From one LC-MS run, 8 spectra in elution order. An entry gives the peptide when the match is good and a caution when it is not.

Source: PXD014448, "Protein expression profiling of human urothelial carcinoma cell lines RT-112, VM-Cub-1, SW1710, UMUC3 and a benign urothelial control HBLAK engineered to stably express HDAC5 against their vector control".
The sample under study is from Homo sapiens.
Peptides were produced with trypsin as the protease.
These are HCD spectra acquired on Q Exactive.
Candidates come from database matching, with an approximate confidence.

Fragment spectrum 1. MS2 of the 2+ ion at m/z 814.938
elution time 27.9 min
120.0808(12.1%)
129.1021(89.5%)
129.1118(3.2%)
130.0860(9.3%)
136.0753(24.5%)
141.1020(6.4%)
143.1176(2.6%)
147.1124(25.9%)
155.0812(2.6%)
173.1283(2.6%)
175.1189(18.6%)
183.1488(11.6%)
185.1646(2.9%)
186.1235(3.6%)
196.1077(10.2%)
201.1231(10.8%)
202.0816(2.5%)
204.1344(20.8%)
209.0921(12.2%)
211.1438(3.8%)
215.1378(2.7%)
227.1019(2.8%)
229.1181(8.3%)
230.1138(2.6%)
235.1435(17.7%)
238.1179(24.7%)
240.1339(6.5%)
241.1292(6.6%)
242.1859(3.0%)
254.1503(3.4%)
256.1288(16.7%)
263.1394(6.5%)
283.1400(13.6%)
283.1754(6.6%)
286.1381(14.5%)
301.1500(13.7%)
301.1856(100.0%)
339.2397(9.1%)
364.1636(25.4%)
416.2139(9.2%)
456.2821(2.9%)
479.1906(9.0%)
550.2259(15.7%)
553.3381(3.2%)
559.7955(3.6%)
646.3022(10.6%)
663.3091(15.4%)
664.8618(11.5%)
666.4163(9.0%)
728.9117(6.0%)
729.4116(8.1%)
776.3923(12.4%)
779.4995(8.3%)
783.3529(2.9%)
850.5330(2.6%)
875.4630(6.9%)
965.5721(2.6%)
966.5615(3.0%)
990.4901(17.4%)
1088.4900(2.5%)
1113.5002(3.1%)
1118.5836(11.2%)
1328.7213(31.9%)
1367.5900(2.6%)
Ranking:
  (cam)-DKPLKDVIIADC(cam)GK, 85%
  another sequence or form, 15%
Theoretical neutral mass: 1627.8603 Da
Matched intensity: 49%
Protein match: Peptidyl-prolyl cis-trans isomerase B (PPIB, P23284)
Ion assignments: 129.1021 = y1-H2O, 130.0860 = y1-NH3, 147.1124 = y1, 186.1235 = y2-H2O, 204.1344 = y2, 283.1400 = b2-H2O, 301.1500 = b2, 339.2397 = internal KPL, 364.1636 = y3, 456.2821 = internal LKDV, 479.1906 = y4, 550.2259 = y5, 559.7955 = y10++, 663.3091 = y6, 664.8618 = y12++, 666.4163 = internal PLKDVI, 728.9117 = y13++, 729.4116 = y13++ isotope, 776.3923 = y7, 875.4630 = y8, 966.5615 = b8, 990.4901 = y9, 1118.5836 = y10, 1328.7213 = y12

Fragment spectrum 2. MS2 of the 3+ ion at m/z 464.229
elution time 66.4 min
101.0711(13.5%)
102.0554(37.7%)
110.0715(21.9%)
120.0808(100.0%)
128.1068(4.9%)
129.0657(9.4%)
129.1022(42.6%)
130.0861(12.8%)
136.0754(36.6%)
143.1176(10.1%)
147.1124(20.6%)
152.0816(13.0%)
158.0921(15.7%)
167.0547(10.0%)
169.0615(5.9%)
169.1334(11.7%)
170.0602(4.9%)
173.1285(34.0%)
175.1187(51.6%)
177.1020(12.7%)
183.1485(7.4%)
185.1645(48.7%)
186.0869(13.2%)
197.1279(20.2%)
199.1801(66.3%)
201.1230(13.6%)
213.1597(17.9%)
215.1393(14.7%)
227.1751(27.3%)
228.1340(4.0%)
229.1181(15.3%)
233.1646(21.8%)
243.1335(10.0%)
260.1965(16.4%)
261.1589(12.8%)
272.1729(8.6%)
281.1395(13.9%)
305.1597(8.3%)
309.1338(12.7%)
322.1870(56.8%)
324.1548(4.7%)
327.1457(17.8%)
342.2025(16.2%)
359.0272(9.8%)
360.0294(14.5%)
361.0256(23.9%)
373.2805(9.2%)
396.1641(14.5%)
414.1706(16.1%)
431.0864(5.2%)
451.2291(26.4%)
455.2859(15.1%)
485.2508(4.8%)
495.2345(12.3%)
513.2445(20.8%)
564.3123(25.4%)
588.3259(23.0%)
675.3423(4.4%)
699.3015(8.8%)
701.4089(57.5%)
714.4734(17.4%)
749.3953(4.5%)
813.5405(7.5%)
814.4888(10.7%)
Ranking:
  (ac)-HFSVEGQLEFR, 85%
  another sequence or form, 15%
Theoretical neutral mass: 1389.6677 Da
Matched intensity: 38%
Ion assignments: 101.0711 = imm(Q), 102.0554 = imm(E), 110.0715 = imm(H), 120.0808 = imm(F), 152.0816 = a1, 158.0921 = y1-NH3, 175.1187 = y1, 305.1597 = y2-NH3, 309.1338 = b2-H2O, 322.1870 = y2, 327.1457 = b2, 396.1641 = b3-H2O, 451.2291 = y3, 485.2508 = a4, 495.2345 = b4-H2O, 513.2445 = b4, 564.3123 = y4, 675.3423 = y5-NH3, 699.3015 = b6, 749.3953 = y6

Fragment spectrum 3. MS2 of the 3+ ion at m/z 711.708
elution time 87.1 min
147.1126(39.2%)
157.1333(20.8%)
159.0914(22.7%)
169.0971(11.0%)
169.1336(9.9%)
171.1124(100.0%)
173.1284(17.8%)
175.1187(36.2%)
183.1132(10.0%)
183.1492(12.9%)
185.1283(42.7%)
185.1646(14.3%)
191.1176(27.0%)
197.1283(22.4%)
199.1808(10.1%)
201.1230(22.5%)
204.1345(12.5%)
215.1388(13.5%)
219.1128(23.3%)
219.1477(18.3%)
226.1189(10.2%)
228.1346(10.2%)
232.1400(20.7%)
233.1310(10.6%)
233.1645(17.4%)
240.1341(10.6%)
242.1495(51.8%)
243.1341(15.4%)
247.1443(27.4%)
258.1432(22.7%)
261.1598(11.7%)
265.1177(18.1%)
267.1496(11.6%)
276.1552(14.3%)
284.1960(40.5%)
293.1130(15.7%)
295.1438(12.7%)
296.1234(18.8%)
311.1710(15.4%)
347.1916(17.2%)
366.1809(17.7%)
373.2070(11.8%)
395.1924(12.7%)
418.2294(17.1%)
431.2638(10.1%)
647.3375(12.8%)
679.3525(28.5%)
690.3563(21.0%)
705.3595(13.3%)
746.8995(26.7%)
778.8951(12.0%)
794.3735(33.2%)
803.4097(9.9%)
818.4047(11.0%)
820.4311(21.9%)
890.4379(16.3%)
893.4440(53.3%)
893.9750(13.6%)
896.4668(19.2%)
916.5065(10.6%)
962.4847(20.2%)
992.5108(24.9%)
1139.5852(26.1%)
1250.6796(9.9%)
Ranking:
  AVAFFLESIAM(cam)HDIIAAEK, 25%
  AVAFFLE(cam)SIAMHDIIAAEK, 5%
  another sequence or form, 70%
Ion assignments for the leading candidate: 147.1126 = y1, 171.1124 = b2, 242.1495 = b3, 258.1432 = y2-H2O, 276.1552 = y2, 347.1916 = y3, 366.1809 = internal AFF, 418.2294 = y4

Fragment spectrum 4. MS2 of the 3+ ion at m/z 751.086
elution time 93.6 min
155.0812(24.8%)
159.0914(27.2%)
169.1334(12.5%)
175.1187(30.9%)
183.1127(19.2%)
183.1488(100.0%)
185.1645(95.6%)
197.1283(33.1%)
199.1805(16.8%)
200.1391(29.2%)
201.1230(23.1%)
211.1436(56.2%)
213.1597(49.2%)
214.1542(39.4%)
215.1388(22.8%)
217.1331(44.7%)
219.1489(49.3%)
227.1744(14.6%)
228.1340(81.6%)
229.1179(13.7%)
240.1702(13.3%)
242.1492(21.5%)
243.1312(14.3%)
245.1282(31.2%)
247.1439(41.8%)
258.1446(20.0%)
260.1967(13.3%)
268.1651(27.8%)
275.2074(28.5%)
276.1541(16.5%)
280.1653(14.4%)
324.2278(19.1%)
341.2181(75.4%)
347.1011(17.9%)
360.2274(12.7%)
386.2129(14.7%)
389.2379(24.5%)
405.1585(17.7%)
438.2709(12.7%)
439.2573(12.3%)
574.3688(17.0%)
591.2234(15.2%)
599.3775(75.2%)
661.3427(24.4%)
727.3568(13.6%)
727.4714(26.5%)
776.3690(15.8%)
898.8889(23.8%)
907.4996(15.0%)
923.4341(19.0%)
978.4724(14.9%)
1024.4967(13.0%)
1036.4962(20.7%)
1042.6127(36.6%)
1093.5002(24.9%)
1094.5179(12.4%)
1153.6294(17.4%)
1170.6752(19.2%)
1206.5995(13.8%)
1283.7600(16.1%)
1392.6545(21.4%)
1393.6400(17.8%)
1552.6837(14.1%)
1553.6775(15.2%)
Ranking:
  (cam)-IGPILDNSTLQSEVKPILEK, 35%
  another sequence or form, 65%
Ion assignments: 200.1391 = a2, 228.1340 = b2, 258.1446 = y2-H2O, 268.1651 = internal GPI, 276.1541 = y2, 324.2278 = internal PIL, 389.2379 = y3, 438.2709 = b4, 439.2573 = internal PILD, 599.3775 = y5, 727.4714 = y6, 907.4996 = y16++, 1042.6127 = y9, 1170.6752 = y10, 1283.7600 = y11

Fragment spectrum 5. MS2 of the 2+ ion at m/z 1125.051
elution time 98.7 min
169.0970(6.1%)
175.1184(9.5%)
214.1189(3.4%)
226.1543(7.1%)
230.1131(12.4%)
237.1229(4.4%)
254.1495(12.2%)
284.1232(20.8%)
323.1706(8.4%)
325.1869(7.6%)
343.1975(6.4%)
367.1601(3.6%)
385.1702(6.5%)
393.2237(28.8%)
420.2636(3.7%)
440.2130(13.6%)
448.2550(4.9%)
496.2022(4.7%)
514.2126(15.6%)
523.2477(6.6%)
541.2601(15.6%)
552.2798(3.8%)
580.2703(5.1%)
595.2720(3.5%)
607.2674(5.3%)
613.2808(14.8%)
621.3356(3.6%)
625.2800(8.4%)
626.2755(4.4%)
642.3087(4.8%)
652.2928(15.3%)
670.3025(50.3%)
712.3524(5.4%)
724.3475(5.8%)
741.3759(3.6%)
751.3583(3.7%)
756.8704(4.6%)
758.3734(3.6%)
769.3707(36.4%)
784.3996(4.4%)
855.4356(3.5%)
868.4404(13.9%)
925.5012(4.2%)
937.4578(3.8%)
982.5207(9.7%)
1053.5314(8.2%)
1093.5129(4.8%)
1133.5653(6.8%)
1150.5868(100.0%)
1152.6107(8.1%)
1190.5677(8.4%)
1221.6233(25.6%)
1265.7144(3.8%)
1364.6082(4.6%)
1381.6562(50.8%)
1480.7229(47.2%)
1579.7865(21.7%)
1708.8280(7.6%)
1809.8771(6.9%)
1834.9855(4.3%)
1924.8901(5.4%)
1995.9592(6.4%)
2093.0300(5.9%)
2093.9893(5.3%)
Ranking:
  (cam)-VPADTEVVC(cam)APPTAYIDFAR, 75%
  another sequence or form, 25%
Ion assignments: 169.0970 = internal PA, 175.1184 = y1, 226.1543 = a2, 254.1495 = b2, 284.1232 = internal PAD, 325.1869 = b3, 385.1702 = internal PADT, 393.2237 = y3, 440.2130 = b4, 514.2126 = internal PADTE, 523.2477 = b5-H2O, 541.2601 = b5, 613.2808 = internal PADTEV, 621.3356 = y5, 642.3087 = a6, 652.2928 = b6-H2O, 670.3025 = b6, 741.3759 = a7, 751.3583 = b7-H2O, 769.3707 = b7, 784.3996 = y6, 855.4356 = y7, 868.4404 = b8, 1053.5314 = y9, 1133.5653 = y10-NH3, 1150.5868 = y10, 1221.6233 = y11, 1381.6562 = y12, 1480.7229 = y13, 1579.7865 = y14, 1708.8280 = y15, 1809.8771 = y16, 1924.8901 = y17, 1995.9592 = y18

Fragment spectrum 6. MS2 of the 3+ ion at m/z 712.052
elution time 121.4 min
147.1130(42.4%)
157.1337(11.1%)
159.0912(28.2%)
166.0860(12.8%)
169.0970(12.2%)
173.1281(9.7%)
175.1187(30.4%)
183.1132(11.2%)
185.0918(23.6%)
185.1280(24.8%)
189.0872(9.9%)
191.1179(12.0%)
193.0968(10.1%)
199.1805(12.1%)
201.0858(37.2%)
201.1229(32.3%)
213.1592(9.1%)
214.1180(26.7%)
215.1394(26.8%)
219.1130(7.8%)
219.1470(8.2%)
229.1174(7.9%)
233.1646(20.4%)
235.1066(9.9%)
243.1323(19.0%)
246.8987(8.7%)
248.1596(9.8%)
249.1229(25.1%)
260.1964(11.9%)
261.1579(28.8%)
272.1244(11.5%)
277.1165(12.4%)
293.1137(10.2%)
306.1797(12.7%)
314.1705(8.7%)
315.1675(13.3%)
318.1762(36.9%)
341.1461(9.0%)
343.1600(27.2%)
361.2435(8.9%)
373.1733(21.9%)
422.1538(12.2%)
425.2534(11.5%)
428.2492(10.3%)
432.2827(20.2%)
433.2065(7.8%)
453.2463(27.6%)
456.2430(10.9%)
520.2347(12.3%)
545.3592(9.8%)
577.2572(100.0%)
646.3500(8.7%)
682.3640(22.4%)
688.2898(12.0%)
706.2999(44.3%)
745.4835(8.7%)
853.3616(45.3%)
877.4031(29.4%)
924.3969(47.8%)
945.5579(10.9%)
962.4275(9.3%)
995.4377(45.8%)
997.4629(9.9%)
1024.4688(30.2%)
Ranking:
  GPDTYNSQVLIEATVIALTK as its M+1 isotope, 75%
  another sequence or form, 25%
Ion assignments: 147.1130 = y1, 248.1596 = y2, 361.2435 = y3, 432.2827 = y4, 545.3592 = y5, 745.4835 = y7, 945.5579 = y9, 962.4275 = b9

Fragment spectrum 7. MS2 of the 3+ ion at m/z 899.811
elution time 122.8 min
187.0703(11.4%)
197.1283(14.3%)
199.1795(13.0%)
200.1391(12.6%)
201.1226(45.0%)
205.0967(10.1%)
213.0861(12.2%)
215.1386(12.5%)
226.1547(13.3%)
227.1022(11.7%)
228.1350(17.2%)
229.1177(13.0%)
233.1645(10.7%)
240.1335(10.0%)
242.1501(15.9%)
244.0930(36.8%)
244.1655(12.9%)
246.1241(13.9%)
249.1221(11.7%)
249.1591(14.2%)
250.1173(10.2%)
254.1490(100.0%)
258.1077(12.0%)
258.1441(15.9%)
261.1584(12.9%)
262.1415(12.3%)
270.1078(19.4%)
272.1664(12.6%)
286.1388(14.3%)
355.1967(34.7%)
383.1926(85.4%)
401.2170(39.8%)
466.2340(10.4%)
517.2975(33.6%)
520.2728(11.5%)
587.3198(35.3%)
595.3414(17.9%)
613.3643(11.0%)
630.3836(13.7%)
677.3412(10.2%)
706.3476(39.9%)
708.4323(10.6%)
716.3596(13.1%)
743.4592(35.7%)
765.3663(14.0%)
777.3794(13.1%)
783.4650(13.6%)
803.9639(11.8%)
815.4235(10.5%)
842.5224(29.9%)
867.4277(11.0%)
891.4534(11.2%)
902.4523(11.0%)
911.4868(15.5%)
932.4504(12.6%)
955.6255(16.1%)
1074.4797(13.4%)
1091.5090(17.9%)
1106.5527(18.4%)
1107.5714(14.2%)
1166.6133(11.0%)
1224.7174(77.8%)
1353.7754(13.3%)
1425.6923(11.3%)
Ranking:
  (cam)-ITFTGEADQAPGVEPGDIVLLLQEK, 75%
  another sequence or form, 25%
Ion assignments: 244.1655 = a2, 254.1490 = b2-H2O, 258.1077 = internal GEA, 258.1441 = y2-H2O, 270.1078 = internal PGD, 286.1388 = internal GVE, 383.1926 = internal PGVE, 401.2170 = b3-H2O, 517.2975 = y4, 520.2728 = b4, 613.3643 = y5-NH3, 630.3836 = y5, 706.3476 = b6, 743.4592 = y6, 777.3794 = b7, 803.9639 = y15++, 842.5224 = y7, 955.6255 = y8, 1074.4797 = b10-NH3, 1091.5090 = b10, 1224.7174 = y11, 1353.7754 = y12

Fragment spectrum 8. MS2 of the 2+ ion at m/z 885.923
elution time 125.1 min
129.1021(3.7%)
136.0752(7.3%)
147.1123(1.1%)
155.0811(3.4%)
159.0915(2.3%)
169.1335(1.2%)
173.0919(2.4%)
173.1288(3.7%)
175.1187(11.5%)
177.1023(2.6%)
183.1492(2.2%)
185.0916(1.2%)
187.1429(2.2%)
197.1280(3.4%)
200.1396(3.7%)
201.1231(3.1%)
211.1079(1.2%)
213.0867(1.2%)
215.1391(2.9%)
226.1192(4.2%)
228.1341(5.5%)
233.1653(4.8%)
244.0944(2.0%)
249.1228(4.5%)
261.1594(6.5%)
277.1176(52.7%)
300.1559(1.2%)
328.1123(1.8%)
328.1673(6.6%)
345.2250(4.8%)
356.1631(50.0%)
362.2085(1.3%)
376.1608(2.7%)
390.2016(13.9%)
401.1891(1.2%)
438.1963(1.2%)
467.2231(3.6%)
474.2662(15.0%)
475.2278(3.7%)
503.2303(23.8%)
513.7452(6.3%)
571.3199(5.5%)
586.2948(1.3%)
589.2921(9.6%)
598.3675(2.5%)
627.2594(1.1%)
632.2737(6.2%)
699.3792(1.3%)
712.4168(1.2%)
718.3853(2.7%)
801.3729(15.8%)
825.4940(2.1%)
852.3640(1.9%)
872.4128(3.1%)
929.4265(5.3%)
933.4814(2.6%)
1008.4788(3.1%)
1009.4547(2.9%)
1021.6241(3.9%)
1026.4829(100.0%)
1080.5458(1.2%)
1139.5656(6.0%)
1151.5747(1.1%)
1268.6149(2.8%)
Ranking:
  C(pyrocam)VIFEIPGAPDDEAVR, 70%
  another sequence or form, 30%
Ion assignments: 155.0811 = internal PG, 175.1187 = y1, 185.0916 = internal PD-CO, 213.0867 = internal PD, 226.1192 = internal PGA, 233.1653 = internal IF-CO, 249.1228 = internal FE-CO, 261.1594 = internal IF, 277.1176 = internal FE, 300.1559 = internal EAV, 328.1123 = internal PDD, 328.1673 = a3, 345.2250 = y3, 356.1631 = b3, 390.2016 = internal IFE, 438.1963 = internal PGAPD, 474.2662 = y4, 503.2303 = b4, 513.7452 = y10++, 589.2921 = y5, 627.2594 = internal PDDEAV, 632.2737 = b5, 801.3729 = y7, 872.4128 = y8, 929.4265 = y9, 1008.4788 = y10-H2O, 1009.4547 = y10-NH3, 1026.4829 = y10, 1139.5656 = y11, 1268.6149 = y12